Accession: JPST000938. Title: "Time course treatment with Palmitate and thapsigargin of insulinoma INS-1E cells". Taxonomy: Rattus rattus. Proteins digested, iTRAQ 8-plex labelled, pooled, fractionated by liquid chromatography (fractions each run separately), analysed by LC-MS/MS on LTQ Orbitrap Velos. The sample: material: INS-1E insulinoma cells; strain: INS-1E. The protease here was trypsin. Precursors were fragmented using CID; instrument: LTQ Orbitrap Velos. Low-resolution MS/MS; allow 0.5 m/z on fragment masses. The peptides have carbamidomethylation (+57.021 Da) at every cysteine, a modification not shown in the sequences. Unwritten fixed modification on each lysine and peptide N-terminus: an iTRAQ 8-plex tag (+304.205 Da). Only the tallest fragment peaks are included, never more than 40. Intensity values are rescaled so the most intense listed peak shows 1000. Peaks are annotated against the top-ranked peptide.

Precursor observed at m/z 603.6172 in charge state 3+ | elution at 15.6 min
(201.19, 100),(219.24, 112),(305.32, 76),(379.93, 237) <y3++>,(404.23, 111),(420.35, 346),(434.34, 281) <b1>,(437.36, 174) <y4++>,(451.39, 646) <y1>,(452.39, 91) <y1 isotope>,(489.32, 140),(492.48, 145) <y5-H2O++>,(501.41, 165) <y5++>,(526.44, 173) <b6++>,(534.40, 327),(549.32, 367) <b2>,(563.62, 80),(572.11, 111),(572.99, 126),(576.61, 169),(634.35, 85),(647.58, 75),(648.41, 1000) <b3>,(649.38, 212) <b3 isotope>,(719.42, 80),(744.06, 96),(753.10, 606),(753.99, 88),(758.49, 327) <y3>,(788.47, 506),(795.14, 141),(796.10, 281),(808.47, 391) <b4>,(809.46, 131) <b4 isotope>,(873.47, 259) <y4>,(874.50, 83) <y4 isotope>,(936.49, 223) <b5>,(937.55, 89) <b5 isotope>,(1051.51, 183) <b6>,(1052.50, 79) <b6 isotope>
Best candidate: EDVCQDCM(ox)K
Estimated confidence: 0.99
Chemical formula: C58[13C]14H121N19[15N]2O26S3; Error: -3.7 ppm; Intensity explained: 59%; Source protein: Prosaposin (Psap, P10960); Observed mass: 1807.830 Da; Order not fixed by the main ion series: C7-M8